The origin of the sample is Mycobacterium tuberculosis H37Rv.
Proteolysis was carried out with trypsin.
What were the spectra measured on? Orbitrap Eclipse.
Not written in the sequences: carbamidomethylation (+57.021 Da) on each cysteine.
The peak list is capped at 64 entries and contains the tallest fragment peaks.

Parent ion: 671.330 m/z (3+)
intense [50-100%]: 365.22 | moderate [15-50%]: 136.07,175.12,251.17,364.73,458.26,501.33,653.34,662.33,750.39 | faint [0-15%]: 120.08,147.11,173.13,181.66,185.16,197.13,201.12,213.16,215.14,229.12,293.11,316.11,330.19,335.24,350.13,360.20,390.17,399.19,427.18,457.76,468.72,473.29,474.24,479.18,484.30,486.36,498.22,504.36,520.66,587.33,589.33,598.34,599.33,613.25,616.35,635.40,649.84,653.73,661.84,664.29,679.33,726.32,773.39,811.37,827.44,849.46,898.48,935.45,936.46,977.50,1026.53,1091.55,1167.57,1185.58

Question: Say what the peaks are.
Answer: 136.07 imm. Y, 175.12 y1, 350.13 b3, 360.20 y3, 474.24 y4, 479.18 b4, 587.33 y5, 750.39 y6, 849.46 y7, 1091.55 y9

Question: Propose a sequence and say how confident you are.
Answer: GEYEITEVNQVYLNQGR (prob. 99%)

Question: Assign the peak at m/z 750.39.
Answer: The peak at m/z 750.39 belongs to y6, i.e. the last 6 residues (YLNQGR), charge 1+.

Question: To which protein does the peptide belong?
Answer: Glucose-1-phosphate thymidylyltransferase (rmlA, P9WH13), residues 192 to 208.

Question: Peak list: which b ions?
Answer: b3 and b4.